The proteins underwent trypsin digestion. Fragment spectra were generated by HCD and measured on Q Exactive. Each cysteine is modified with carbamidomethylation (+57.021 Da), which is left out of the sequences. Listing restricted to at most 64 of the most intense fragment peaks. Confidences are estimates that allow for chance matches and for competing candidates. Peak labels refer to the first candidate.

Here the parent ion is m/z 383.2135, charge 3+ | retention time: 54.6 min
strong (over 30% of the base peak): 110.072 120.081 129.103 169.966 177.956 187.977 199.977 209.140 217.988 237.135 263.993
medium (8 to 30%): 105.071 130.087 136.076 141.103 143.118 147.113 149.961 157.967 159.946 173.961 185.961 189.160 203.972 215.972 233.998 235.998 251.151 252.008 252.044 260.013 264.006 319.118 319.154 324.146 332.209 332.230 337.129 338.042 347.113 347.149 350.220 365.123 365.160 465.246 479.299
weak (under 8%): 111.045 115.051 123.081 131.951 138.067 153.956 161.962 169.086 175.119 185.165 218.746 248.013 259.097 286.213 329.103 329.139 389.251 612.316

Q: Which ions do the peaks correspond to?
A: 110.07 -> immonium H, 120.08 -> immonium F, 129.10 -> y1-H2O, 130.09 -> y1-NH3, 147.11 -> y1, 209.14 -> a2, 237.14 -> b2, 332.21 -> b3-H2O, 350.22 -> b3, 389.25 -> y2, 465.25 -> b4, 612.32 -> b5

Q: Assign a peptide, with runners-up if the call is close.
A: HVIDFFK(gg)K
P(correct): 0.99